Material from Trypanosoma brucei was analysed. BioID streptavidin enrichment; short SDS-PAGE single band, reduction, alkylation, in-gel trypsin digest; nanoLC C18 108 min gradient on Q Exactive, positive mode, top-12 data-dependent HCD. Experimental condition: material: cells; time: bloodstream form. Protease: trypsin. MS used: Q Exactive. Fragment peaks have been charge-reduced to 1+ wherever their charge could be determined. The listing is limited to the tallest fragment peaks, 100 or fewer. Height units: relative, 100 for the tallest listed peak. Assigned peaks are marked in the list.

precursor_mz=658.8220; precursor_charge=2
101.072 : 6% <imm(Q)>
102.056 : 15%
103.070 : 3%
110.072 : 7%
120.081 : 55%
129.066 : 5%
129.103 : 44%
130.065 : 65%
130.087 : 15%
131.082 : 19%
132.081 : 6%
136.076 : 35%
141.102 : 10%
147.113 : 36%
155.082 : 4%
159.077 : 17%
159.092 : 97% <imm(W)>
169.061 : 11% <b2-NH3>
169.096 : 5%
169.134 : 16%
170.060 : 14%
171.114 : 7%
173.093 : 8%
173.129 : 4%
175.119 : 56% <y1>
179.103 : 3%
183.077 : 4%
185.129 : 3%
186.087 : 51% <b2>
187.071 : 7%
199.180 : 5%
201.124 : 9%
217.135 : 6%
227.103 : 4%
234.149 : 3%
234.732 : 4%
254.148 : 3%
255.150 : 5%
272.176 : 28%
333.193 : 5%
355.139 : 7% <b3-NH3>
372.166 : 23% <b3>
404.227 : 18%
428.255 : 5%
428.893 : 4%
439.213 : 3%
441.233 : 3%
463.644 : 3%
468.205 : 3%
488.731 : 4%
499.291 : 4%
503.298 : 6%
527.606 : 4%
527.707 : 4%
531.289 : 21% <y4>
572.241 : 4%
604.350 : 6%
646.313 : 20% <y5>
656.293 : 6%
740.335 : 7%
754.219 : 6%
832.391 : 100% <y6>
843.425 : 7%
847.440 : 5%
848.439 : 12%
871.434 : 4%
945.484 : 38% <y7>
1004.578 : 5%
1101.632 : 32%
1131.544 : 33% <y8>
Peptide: GQWIWDQIDR, 0.99
Monoisotopic mass: 1315.6309 Da
Precursor mass error: -1.1 ppm
Intensity explained: 42%
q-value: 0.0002
Neutral mass: 1315.629 Da
Order taken from the database: G1-Q2, Q7-D9